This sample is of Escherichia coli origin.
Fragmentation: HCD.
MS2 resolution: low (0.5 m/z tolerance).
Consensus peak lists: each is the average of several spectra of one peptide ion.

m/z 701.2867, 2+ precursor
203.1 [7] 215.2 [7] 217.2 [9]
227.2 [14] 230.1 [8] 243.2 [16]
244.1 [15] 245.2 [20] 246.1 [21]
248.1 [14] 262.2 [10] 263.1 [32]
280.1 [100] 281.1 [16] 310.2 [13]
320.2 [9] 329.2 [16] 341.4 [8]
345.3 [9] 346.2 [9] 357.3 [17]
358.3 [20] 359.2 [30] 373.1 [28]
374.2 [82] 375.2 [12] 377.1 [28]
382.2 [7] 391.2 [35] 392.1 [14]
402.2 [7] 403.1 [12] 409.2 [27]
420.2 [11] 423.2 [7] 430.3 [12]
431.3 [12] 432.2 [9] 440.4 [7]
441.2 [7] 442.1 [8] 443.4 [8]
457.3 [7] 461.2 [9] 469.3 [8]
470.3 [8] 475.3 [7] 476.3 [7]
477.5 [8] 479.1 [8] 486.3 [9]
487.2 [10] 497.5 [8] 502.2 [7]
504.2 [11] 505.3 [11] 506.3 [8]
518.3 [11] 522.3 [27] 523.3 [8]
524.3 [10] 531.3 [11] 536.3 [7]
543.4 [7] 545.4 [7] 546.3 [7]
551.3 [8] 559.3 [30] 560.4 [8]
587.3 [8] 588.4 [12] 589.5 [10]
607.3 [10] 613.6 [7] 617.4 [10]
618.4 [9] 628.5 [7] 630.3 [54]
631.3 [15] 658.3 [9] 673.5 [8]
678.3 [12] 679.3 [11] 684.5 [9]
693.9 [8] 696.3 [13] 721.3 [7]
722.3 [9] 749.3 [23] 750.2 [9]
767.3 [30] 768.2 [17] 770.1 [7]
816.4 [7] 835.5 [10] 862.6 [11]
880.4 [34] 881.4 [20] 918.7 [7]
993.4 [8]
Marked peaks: y2 +NM[Oxidation] at 280.1, y3 +E at 409.2, y4 +I at 522.3, b2 +C[Carbamidomethyl]S at 248.1, b3 +E at 377.1, b4 +F at 524.3, b6 +GD at 696.3, b7 +A at 767.3, b8 +I at 880.4, b9 +I at 993.4, y2-NH3 at 263.1, y3-H2O at 391.2, y4-H2O at 504.2, y5-H2O at 617.4, b2-H2O at 230.1, b3-H2O at 359.2, b6-H2O at 678.3, b7-H2O at 749.3, y4 13C at 523.3, b7-H2O 13C at 750.2, b7 13C at 768.2, b8 13C at 881.4
Rank 1: C[Carbamidomethyl]SEFGDAIIENM[Oxidation]
Probability: 0.99
Runners-up: none in contention
Modified residues: carbamidomethylation on C1 and oxidation on M12; Calculated mass: 1400.5588 Da; Intensity explained: 35%; From protein: Isocitrate dehydrogenase [NADP] (icd, P08200); Protein positions: 405-416; Protein's organism: Escherichia coli; Order not fixed by the main ion series: C1-S2, G5-D6, N11-M12